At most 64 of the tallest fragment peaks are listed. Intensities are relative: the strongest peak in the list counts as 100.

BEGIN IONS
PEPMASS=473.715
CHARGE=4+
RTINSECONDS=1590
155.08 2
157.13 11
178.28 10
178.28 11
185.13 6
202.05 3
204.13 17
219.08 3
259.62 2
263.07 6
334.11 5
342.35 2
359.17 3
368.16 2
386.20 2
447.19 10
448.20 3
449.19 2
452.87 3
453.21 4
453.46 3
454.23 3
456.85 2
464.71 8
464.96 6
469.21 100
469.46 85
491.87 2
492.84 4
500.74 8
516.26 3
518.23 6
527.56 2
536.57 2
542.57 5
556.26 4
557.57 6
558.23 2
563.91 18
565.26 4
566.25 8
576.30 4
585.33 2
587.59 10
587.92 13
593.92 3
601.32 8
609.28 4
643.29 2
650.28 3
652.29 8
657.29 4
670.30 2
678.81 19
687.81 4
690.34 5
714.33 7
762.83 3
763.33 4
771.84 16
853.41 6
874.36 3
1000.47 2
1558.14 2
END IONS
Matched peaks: a2 157.13, b2 185.13, y2 204.13, internal AM[Oxidation] 219.08, internal M[Oxidation]D 263.07, internal AM[Oxidation]D 334.11, b4 447.19, y4 448.20, b5-64 454.23, parent-18(4+) 469.21, parent-17(4+) 469.46, y8(2+) 500.74, b5 518.23, y9-18(2+) 556.26, y9(2+) 565.26, y5 576.30, y11-18(2+) 643.29, y11(2+) 652.29, y12-18(2+) 678.81, y12(2+) 687.81, y6 690.34, y13-18(2+) 714.33, b8 763.33, y14-18(2+) 771.84, y7 853.41, b9-18 874.36, y8 1000.47
Candidate sequences:
* LAM[Oxidation]DAASSEFYNKEDGK | confident, 99%
Modifications: oxidation on M3; Elemental formula: C80H122N20O31S; Theoretical neutral mass: 1890.8306 Da; Protein match: Enolase (eno, P37869)

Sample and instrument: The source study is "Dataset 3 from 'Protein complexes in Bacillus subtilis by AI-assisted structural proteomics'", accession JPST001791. Taxon: Bacillus subtilis subsp. subtilis str. 168. Sample conditions: strain: 168; material: cells, soluble proteome; treatment: in-cell crosslinking with DSSO; extract: crosslinked peptides enriched by cation exchange and size exclusion chromatography. The peptides come from proteins digested with trypsin. Mass spectrometer: Orbitrap Fusion Lumos.